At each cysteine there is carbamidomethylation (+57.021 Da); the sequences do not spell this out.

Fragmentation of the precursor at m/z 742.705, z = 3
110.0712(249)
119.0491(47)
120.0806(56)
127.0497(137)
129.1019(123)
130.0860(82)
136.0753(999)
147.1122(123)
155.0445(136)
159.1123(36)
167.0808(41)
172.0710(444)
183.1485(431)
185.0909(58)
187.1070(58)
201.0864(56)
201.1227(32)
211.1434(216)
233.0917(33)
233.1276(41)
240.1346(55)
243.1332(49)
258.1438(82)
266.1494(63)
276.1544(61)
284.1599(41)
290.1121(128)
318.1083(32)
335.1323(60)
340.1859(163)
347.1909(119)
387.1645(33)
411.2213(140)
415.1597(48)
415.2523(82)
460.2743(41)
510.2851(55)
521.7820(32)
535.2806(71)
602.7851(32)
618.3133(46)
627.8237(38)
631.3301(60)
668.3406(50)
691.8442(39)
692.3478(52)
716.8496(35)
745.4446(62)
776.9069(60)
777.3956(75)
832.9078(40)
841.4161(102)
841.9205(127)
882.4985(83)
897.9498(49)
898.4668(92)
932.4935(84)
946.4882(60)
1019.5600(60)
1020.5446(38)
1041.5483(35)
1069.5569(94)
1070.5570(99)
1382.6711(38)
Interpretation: GNYPIEAVTMMHHTALLAEK
ID confidence: almost certain, 99%
Modifications: none
Calculated monoisotopic mass: 2225.0973 Da
Intensity explained: 73%
Cleavages seen: 13 of 19
Precursor neutral mass: 2225.093 Da
Stretches of unproven order: G1-N2, A7-V8, T9-M11, T14-L16
Fragment matches:
- 110.07: immonium H
- 129.10: y1-H2O
- 130.09: y1-NH3
- 136.08: immonium Y
- 147.11: y1
- 155.04: b2-NH3
- 172.07: b2
- 183.15: internal-PI-CO
- 201.09: internal-EA
- 201.12: internal-VT
- 211.14: internal-PI
- 243.13: internal-IE
- 258.14: y2-H2O
- 276.15: y2
- 318.11: b3-NH3
- 335.13: b3
- 340.19: internal-PIE
- 347.19: y3
- 411.22: internal-PIEA
- 415.16: b4-NH3
- 460.27: y4
- 510.29: y9²⁺
- 631.33: y17³⁺
- 691.84: y12²⁺
- 692.35: y12²⁺ isotope
- 745.44: y7
- 776.91: y14²⁺
- 832.91: y15-NH3²⁺
- 841.42: y15²⁺
- 841.92: y15²⁺ isotope
- 882.50: y8
- 897.95: y16²⁺
- 946.49: y17²⁺
- 1019.56: y9
- 1382.67: y12

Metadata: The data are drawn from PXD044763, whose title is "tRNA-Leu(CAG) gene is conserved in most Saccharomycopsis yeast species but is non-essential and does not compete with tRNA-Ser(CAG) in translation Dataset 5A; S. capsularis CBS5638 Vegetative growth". The biological material was derived from Saccharomycopsis capsularis. Conditions of this sample: strain: CBS5638; material: cells; time: 3 days (vegetative growth); medium: YPD agar. Proteins were proteolysed with trypsin. Spectra were acquired by HCD fragmentation; the instrument was Q Exactive.